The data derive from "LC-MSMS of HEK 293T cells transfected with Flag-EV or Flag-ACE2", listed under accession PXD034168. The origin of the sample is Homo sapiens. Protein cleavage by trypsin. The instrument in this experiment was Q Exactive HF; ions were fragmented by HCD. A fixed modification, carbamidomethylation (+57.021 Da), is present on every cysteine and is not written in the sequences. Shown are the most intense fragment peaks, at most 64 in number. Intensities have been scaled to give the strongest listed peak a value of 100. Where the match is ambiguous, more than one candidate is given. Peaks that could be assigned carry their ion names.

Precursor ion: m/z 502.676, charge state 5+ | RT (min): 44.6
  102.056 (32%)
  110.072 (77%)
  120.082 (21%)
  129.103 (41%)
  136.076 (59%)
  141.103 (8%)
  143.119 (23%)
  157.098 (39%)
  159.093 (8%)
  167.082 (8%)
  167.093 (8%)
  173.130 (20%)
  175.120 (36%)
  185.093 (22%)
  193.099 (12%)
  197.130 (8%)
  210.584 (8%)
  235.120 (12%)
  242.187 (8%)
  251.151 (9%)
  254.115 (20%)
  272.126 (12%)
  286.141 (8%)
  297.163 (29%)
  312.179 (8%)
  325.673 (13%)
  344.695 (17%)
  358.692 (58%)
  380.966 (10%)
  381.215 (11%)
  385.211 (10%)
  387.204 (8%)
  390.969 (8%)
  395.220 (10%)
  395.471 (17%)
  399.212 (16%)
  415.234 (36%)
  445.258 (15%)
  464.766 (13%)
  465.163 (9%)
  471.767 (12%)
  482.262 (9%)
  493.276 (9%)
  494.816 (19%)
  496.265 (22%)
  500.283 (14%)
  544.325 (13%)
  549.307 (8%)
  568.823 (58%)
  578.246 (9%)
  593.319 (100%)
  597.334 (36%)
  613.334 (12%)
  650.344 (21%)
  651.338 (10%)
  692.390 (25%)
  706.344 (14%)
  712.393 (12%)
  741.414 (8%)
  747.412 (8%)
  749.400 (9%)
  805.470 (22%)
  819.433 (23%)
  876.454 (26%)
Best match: unassigned